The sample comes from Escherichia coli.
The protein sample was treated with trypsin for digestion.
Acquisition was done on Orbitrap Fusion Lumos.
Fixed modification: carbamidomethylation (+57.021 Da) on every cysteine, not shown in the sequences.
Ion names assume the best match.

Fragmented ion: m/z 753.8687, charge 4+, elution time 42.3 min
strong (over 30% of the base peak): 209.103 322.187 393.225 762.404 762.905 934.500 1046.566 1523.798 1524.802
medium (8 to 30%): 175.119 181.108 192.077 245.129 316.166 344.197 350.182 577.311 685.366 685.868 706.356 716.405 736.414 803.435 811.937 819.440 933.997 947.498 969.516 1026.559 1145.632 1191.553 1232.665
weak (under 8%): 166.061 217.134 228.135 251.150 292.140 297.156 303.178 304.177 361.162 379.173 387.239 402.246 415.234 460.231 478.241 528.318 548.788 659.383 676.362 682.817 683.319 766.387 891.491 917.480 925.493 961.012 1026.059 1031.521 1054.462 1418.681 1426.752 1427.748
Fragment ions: 175.12 (y1 +R) | 303.18 (y2 +Q) | 402.25 (y3 +V) | 659.38 (y6 +GSL) | 716.41 (y7 +G) | 803.44 (y8 +S) | 917.48 (y9 +N) | 1031.52 (y10 +N) | 1191.55 (y11 +C) | 1418.68 (y14 +GGI) | 766.39 (y15 2+ +I) | 1054.46 (b10) | 682.82 (b14-H2O 2+) | 683.32 (b14-H2O 2+ 13C)
Suggested sequence: EPHSVIGSSCIGASVIGGICNNSGGSLVQR
P(correct): 90%
Elemental formula: C123H206N40O44S2; Calculated mass: 3011.4553 Da; Error: -3.2 ppm; Intensity explained: 12%; Bond coverage: 12 of 29; Order not shown by the fragments: E1-C10, I11-V15, G17-I19, G25-L27